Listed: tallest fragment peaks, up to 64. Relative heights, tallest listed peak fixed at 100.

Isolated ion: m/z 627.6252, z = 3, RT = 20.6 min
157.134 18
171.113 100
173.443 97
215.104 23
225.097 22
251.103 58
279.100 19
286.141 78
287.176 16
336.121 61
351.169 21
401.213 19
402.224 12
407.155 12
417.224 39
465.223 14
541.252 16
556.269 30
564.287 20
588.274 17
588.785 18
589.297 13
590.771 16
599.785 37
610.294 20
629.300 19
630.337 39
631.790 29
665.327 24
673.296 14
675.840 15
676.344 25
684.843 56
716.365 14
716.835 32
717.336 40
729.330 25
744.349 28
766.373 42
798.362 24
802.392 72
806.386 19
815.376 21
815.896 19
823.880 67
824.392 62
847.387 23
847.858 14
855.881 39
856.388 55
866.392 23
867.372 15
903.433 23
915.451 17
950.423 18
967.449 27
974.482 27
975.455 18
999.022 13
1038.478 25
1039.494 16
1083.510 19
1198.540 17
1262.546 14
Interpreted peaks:
mz,ion
351.169,y3+ +GM(+15.99)K
465.223,y4+ +N
729.330,y6+ +TY
866.392,y7+ +H
967.449,y8+ +T
1038.478,y9+ +A
588.274,y10++ +H
1262.546,y11+ +S
631.790,y11++
716.835,y13++ +GL
798.362,y14++ +Y
855.881,y15++ +D
171.113,b2+ +AV
286.141,b3+ +D
665.327,y6-CH4SO+
802.392,y7-CH4SO+
903.433,y8-CH4SO+
950.423,y8-NH3+
556.269,y10-CH4SO++
599.785,y11-CH4SO++
684.843,y13-CH4SO++
766.373,y14-CH4SO++
847.387,y15-NH3++
336.121,internal DYG
717.336,y13++ isotope
856.388,y15++ isotope
Best hit: AVDYGLSHATHTYNGM(+15.99)K (very high)
Modified residues: oxidation on M16 | Formula: C81H121N23O27S | Monoisotopic mass: 1879.8523 Da | Intensity explained: 50% | Bonds covered: 11 of 16 | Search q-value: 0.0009 | Protein match: N-acetylglucosamine-6-phosphate deacetylase (nagA, D5RCG4) | Residues the ladder does not order: A1-V2, G5-L6, T12-Y13, G15-K17

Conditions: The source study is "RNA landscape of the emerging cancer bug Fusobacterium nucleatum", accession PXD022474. Sample from Fusobacterium nucleatum subsp. nucleatum ATCC 23726. Proteolytic enzyme: trypsin. Spectra were acquired by HCD fragmentation; the instrument was Orbitrap Fusion.